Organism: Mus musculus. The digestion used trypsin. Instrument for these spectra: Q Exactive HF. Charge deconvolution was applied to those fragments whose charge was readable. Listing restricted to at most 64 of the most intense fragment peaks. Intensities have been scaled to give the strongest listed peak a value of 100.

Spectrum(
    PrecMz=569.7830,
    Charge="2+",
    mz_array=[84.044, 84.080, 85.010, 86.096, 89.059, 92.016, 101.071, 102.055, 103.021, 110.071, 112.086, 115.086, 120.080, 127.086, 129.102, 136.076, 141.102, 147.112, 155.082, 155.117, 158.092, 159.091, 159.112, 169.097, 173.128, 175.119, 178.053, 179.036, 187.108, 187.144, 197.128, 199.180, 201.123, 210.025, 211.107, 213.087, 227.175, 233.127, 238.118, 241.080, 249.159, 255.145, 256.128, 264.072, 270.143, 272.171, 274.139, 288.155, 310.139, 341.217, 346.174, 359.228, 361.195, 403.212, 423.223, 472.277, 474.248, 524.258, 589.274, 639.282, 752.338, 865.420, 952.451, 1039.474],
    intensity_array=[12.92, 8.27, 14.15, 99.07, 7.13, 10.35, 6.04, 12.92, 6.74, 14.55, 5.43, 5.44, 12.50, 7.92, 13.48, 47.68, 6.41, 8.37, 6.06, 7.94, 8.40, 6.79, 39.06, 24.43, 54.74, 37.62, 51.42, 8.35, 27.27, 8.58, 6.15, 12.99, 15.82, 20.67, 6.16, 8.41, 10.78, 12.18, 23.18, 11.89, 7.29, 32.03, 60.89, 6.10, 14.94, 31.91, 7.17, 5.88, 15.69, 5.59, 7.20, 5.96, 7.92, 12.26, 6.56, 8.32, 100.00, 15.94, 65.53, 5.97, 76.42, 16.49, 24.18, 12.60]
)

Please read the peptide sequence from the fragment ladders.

From precursor m/z 569.7830 and charge 2+, the neutral mass comes to 1137.551 Da.

Series: y; read from: C-terminus; start: water plus a proton (19.018):
y1 175.119: +156.101 = R
y2 272.171: +97.052 = P
y3 403.212: +131.041 = M
y4 474.248: +71.036 = A
y5 589.274: +115.026 = D
y6 752.338: +163.064 = Y
y7 865.420: +113.082 = L/I
y8 952.451: +87.031 = S
From the final y ion to the full peptide (MH+): 186.11 = a gap (could be S + V, in either order)

b fragments, read from the N-terminus, starting with one proton (1.007):
b2 187.108: +186.101 = a gap (could be S + V, in either order)
b3 274.139: +87.031 = S

From these steps alone: <186.101>SLYDAMPR. L stands for leucine or isoleucine, which have the same mass.

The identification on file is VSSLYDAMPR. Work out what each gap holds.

The gap of 186.101 is VS, calculated 186.100.
Total: 1137.549 Da calculated, 1137.551 Da from the precursor.

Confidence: secure, 99%
Peak labels: y1 at 175.119, y2 at 272.171, y3 at 403.212, y4 at 474.248, y5 at 589.274, y6 at 752.338, y7 at 865.420, y8 at 952.451, b2 at 187.108, b3 at 274.139, y1-NH3 at 158.092, y2-NH3 at 255.145, b2-H2O at 169.097, b3-H2O at 256.128, a2 at 159.112, int(SL-CO) at 173.128, int(SL) at 201.123, int(SSL-H2O) at 270.143, int(SSL) at 288.155, L/I immonium at 86.096, R-NH3 immonium at 112.086, Y immonium at 136.076